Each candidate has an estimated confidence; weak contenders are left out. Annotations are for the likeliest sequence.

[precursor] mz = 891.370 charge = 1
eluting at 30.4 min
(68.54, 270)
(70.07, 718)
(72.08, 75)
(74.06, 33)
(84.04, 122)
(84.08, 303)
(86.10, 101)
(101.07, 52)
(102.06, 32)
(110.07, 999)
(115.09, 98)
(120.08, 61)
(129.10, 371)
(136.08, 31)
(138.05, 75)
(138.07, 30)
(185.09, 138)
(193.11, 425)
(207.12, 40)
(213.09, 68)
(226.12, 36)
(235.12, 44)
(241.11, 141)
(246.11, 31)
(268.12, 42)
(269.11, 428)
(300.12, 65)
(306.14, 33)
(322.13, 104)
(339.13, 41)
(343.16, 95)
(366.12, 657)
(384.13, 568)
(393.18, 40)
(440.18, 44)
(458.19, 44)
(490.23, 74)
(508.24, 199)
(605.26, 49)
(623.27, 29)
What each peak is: y5 508.24 | y6 +D 623.27 | b2 +HM 269.11 | b3 +D 384.13 | y3-H2O 306.14 | y4-H2O 393.18 | y5-H2O 490.23 | y6-H2O 605.26 | a2 241.11 | int PS 185.09 | int DP 213.09 | int SGT 246.11 | int DPS 300.12 | int PSGT 343.16 | immonium P 70.07 | immonium T 74.06 | immonium H 110.07 | immonium F 120.08
Call: HMDPSGTF
Estimated confidence: fairly high, 90%
Other contenders: nothing close
PTMs: none | Explained intensity: 55% | Protein match: Proteasome subunit alpha type-5 (PSMA5, P28066) | Protein's organism: Homo sapiens | Precursor neutral mass: 890.363 Da

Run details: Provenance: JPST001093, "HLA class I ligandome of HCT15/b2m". Sample origin: Homo sapiens. The peptides under study were measured in the absence of a protease digestion step. Run on Q Exactive.